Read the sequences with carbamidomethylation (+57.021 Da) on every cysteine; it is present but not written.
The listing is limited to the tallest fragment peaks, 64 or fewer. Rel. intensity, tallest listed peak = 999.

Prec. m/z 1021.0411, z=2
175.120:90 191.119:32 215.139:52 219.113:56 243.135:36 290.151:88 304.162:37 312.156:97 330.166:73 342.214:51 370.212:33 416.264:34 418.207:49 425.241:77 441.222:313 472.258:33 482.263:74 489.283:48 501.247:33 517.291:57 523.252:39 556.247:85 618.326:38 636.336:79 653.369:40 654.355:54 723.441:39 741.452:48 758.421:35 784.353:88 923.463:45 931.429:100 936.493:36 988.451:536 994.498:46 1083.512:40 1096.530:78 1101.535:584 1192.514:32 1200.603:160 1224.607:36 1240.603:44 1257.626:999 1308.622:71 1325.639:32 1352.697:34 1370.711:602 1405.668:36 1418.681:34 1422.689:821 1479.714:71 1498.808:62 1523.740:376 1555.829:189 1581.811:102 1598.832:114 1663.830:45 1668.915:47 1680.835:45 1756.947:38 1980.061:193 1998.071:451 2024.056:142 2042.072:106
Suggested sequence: ELSLGK(+43.01)LGVLGFEVDHER, probability 0.90
Modified residues: carbamylation on K6 | Molecular formula: C90H145N25O29 | Explained intensity: 53% | Cleavages seen: 14 of 17 | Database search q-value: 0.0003 | Measured neutral mass: 2040.068 Da | Order taken from the database: E1-L2, G5-K6, E13-V14
Peaks accounted for: 175.120 = y1 | 215.139 = a2 | 243.135 = b2 | 304.162 = y2 | 312.156 = b3-H2O | 330.166 = b3 | 342.214 = internal-LGK(+43.01) | 425.241 = b4-H2O | 441.222 = y3 | 482.263 = b5-H2O | 556.247 = y4 | 653.369 = b6-H2O | 784.353 = y6 | 931.429 = y7 | 988.451 = y8 | 1101.535 = y9 | 1200.603 = y10 | 1240.603 = y11-NH3 | 1257.626 = y11 | 1352.697 = y12-H2O | 1370.711 = y12 | 1581.811 = y14-NH3 | 1598.832 = y14

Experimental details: The biological source of the sample is Enterobacter cloacae. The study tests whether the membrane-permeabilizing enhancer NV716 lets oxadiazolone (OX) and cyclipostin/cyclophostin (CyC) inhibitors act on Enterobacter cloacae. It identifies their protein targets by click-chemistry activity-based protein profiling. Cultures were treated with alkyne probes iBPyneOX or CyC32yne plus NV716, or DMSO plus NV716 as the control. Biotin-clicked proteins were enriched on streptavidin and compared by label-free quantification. The sample: strain: ATCC 23355; material: cell lysate; extract: streptavidin enrichment of click-labelled proteins. Proteolysis: trypsin. The mass spectrometer was Q Exactive Plus. Charge deconvolution was applied to those fragments whose charge was readable.